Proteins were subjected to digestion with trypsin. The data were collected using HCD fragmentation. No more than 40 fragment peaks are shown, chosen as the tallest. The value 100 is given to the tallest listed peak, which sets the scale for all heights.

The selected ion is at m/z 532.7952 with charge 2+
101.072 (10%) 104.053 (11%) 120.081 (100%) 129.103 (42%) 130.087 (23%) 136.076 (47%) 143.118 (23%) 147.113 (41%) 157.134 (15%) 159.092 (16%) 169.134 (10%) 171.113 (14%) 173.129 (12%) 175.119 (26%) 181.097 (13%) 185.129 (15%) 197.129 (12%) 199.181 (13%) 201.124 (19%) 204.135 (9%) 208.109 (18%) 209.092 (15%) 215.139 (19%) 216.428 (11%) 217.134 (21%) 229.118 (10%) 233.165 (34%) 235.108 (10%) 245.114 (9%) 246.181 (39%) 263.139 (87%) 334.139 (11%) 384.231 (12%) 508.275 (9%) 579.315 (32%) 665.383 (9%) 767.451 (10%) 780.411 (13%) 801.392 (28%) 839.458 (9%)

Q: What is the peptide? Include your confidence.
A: QPFIAFDVK
Est. probability: 99%

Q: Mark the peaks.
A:
y1+ +K	147.113
y2+ +V	246.181
y4+ +FD	508.275
y5+ +A	579.315
y7+ +FI	839.458
y1-H2O+	129.103
y1-NH3+	130.087
b2-H2O+	208.109
b2-NH3+	209.092
b7-H2O+	801.392
a1+	101.072
int. AFD	334.139
immonium F	120.081

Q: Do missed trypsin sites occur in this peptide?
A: No site was missed.